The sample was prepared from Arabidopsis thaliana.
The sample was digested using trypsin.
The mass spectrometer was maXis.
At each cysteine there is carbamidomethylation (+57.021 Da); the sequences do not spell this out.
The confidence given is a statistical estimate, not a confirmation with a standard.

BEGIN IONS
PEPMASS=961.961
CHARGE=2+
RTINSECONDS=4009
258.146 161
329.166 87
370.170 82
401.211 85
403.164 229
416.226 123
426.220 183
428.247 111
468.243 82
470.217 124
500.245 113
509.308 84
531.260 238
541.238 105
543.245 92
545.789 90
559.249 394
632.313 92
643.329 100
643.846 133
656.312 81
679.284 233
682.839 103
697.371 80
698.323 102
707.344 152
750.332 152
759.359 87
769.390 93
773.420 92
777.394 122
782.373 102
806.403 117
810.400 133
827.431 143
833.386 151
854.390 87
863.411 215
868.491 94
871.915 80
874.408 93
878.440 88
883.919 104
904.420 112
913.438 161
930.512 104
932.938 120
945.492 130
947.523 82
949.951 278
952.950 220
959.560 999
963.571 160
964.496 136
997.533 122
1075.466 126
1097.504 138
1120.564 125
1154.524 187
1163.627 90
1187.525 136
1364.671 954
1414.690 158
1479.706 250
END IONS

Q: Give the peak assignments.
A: 258.146 b3, 403.164 int(TWD), 426.220 b4-18, 531.260 a5, 541.238 b5-18, 559.249 b5, 656.312 b6, 679.284 y6, 682.839 y13^2+, 750.332 y7, 769.390 b7, 833.386 y15^2+, 863.411 y8, 883.919 y16^2+, 913.438 b9, 952.950 parent-18^2+, 1097.504 y10, 1154.524 y11, 1364.671 y13, 1479.706 y14

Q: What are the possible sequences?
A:
1. GVTWDPIGSFIASQSDDK, probability 0.99

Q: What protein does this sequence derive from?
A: Protein HIRA (HIRA, Q9LXN4), residues 172 to 189; it is shared, with other genes numbering 1.

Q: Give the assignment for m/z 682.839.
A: The peak at m/z 682.839 comes from y13^2+, that is, the last 13 residues (PIGSFIASQSDDK), charge 2+.

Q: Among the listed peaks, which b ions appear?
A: b3, b5, b6, b7 and b9.